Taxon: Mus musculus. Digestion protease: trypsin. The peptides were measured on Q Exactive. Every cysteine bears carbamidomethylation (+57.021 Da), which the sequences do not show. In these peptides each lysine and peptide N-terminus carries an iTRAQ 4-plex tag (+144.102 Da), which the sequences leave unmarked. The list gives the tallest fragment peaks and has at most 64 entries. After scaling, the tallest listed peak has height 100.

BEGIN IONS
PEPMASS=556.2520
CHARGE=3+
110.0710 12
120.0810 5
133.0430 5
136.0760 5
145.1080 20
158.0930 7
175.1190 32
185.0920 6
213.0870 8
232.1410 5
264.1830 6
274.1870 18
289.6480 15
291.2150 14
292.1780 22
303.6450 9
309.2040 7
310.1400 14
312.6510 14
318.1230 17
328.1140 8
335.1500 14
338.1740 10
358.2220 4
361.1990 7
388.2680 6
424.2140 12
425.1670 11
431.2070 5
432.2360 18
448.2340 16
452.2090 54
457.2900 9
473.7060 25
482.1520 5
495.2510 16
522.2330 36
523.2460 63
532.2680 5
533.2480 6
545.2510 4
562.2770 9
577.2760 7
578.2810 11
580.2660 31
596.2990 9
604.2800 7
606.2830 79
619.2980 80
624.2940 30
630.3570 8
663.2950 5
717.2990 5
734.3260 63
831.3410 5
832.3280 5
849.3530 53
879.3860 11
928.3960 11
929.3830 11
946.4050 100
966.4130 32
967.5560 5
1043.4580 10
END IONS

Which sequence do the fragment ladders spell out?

Taking the precursor at m/z 556.2520 with its charge of 3+, we get a neutral mass of 1665.734 Da.

y series (read from the C-terminus; start 19.018, water plus a proton):
y1 175.1190: +156.1012 = R
y2 335.1500: +160.0310 = C(+57.02)
y3 448.2340: +113.0840 = L/I
y4 562.2770: +114.0430 = N
y5 619.2980: +57.0210 = G
y6 734.3260: +115.0280 = D
y7 849.3530: +115.0270 = D
y8 946.4050: +97.0520 = P
y9 1043.4580: +97.0530 = P
The whole peptide (MH+) lies 623.28 above the last y ion, matching an open gap

The b ladder begins at 1.007 (a proton) and is read from the N-terminus:
b1 292.1780: +291.1707 = F with the terminal +144.10
b2 452.2090: +160.0310 = C(+57.02)
b3 523.2460: +71.0370 = A
b4 624.2940: +101.0480 = T

The matching sequence is FCATPPDDGNLCR, which has a calculated mass of 1665.736 Da. These steps cannot tell L from I.

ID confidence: almost certain
Ion assignments: 120.0810 = imm(F); 133.0430 = imm(C(cam)); 145.1080 = tag ion; 158.0930 = y1-NH3; 175.1190 = y1; 185.0920 = internal PD-CO; 213.0870 = internal PD; 264.1830 = a1; 292.1780 = b1; 310.1400 = internal PPD; 318.1230 = y2-NH3; 328.1140 = internal PDD; 335.1500 = y2; 424.2140 = a2; 425.1670 = internal PPDD; 431.2070 = y3-NH3; 448.2340 = y3; 452.2090 = b2; 473.7060 = y8++; 495.2510 = a3; 522.2330 = y9++; 523.2460 = b3; 545.2510 = y4-NH3; 562.2770 = y4; 596.2990 = a4; 606.2830 = b4-H2O; 619.2980 = y5; 624.2940 = b4; 717.2990 = y6-NH3; 734.3260 = y6; 831.3410 = y7-H2O; 832.3280 = y7-NH3; 849.3530 = y7; 928.3960 = y8-H2O; 929.3830 = y8-NH3; 946.4050 = y8; 1043.4580 = y9